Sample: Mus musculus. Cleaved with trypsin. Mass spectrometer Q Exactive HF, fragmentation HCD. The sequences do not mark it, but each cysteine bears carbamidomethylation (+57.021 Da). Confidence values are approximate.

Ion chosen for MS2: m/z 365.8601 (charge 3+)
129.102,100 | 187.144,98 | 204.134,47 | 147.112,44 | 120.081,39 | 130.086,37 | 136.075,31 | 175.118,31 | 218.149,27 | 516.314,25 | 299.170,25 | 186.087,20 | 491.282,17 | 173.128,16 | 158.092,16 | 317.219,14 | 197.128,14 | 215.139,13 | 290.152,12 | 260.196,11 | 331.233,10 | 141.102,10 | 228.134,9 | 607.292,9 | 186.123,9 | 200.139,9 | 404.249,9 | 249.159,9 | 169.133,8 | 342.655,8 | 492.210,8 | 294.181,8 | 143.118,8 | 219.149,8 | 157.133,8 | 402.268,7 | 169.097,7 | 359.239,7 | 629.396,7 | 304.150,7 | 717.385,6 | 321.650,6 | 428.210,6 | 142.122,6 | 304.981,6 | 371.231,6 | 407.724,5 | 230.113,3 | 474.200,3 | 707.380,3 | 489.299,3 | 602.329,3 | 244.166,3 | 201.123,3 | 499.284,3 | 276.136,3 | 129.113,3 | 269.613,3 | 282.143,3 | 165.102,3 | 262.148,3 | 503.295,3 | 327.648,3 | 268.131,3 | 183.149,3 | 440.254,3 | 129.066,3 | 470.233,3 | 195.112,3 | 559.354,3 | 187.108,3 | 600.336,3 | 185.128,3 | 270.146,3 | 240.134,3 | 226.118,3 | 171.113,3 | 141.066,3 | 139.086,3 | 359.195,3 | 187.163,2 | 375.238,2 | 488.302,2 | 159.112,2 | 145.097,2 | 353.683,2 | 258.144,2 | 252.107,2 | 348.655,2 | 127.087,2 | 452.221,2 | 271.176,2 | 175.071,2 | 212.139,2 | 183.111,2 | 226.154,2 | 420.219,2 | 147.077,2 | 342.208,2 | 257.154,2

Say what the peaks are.
y1-H2O: 129.102
y1-NH3: 130.086
y1: 147.112
y3++: 159.112
y2-H2O: 186.123
y2-NH3: 187.108
y2: 204.134
b2-CH4SO: 212.139
b2: 276.136
y3: 317.219
y4: 404.249
b4-CH4SO: 428.210
b4-H2O: 474.200
y5: 491.282
b4: 492.210

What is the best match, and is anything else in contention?
M[+15.9949]KESLSSIGK
Posterior probability: 99%